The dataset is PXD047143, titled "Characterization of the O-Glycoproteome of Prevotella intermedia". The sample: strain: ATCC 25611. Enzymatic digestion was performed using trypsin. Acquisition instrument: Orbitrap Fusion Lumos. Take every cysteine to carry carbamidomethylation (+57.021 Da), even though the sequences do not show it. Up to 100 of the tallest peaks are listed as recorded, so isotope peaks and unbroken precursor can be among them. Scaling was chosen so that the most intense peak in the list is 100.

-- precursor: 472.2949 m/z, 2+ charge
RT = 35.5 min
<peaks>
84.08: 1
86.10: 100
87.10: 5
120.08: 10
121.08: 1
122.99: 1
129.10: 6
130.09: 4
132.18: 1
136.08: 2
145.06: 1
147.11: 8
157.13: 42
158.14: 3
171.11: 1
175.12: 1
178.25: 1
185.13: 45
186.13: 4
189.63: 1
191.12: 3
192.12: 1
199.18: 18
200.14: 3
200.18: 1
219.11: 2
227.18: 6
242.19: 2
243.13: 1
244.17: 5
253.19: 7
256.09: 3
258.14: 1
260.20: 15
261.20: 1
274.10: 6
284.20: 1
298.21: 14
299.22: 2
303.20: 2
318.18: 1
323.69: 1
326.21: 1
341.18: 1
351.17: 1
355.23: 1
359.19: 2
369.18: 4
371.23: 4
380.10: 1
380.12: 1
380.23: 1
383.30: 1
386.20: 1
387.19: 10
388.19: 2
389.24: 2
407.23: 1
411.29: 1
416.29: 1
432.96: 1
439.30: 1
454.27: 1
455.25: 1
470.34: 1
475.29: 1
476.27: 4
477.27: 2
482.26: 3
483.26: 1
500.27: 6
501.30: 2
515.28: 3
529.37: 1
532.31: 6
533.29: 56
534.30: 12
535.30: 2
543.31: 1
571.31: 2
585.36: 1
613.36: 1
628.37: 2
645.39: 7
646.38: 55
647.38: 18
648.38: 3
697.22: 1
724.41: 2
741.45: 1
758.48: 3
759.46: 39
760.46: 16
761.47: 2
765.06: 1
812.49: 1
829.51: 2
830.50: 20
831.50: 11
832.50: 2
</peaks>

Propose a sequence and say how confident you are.
1. LAIIGSQ(+0.98)LK (confidence 99%)

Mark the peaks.
84.08 (immonium K-NH3); 86.10 (immonium L/I); 87.10 (immonium L/I iso1); 129.10 (y1-H2O+); 130.09 (y1-NH3+); 145.06 (GS internal); 147.11 (y1+); 157.13 (a2+); 158.14 (a2+ iso1); 171.11 (IG internal); 185.13 (b2+); 186.13 (b2+ iso1); 199.18 (II-CO internal); 200.18 (II-CO internal iso1); 227.18 (II internal); 242.19 (y2-H2O+); 243.13 (Q(+0.98)L internal); 256.09 (GSQ(+0.98)-H2O internal); 258.14 (y5-H2O++); 260.20 (y2+); 261.20 (y2+ iso1); 274.10 (GSQ(+0.98) internal); 284.20 (IIG internal); 298.21 (b3+); 299.22 (b3+ iso1); 323.69 (y6++); 355.23 (AIIG internal); 371.23 (y7-H2O++); 380.23 (y7++); 383.30 (a4+); 387.19 (IGSQ(+0.98) internal); 388.19 (IGSQ(+0.98) internal iso1); 389.24 (y3+); 411.29 (b4+); 476.27 (y4+); 477.27 (y4+ iso1); 515.28 (y5-H2O+); 533.29 (y5+); 534.30 (y5+ iso1); 535.30 (y5+ iso2); 628.37 (y6-H2O+); 646.38 (y6+); 647.38 (y6+ iso1); 648.38 (y6+ iso2); 741.45 (y7-H2O+); 759.46 (y7+); 760.46 (y7+ iso1); 761.47 (y7+ iso2); 812.49 (y8-H2O+); 830.50 (y8+); 831.50 (y8+ iso1); 832.50 (y8+ iso2)

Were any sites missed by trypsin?
Missed cleavages: none.

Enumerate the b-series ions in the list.
b2, b3 and b4.

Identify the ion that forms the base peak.
For m/z 86.10, the assignment is immonium L/I: the immonium ion of leucine or isoleucine.

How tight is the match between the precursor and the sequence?
Referenced to the computed m/z of 472.2948, the error is +0.3 ppm.